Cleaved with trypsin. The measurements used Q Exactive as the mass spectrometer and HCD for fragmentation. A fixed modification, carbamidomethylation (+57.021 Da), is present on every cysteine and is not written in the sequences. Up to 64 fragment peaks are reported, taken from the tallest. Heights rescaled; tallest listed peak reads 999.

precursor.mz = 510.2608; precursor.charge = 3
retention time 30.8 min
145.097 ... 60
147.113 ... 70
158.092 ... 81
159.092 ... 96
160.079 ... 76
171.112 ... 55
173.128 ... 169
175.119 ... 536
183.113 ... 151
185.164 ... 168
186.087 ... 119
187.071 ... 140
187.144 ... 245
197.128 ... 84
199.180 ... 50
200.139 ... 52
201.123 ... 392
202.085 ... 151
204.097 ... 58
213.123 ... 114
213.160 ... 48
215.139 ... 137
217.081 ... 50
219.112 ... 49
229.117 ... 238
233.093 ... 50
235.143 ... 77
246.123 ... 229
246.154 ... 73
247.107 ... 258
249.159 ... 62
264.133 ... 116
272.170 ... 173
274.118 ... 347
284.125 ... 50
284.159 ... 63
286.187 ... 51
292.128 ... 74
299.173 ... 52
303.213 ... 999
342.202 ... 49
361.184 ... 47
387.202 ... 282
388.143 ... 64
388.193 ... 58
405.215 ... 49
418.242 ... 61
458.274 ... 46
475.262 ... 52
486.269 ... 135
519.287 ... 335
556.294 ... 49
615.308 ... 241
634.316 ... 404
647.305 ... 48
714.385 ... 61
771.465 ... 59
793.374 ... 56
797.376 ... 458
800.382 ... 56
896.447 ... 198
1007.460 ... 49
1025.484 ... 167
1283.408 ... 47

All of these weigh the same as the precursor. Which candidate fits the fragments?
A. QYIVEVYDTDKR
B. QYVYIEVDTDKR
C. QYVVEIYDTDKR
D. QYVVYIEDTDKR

A - QYIVEVYDTDKR.

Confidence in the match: secure
Ion assignments: 175.119 -> y(1) | 303.213 -> y(2) | 418.242 -> y(3) | 519.287 -> y(4) | 634.316 -> y(5) | 797.376 -> y(6) | 896.447 -> y(7) | 1025.484 -> y(8) | 292.128 -> b(2) | 405.215 -> b(3) | 158.092 -> y(1)-NH3 | 286.187 -> y(2)-NH3 | 274.118 -> b(2)-H2O | 387.202 -> b(3)-H2O | 486.269 -> b(4)-H2O | 615.308 -> b(5)-H2O | 714.385 -> b(6)-H2O | 264.133 -> a(2) | 185.164 -> internal IV-CO | 201.123 -> internal VE-CO | 213.160 -> internal IV | 217.081 -> internal DT | 229.117 -> internal VE | 342.202 -> internal IVE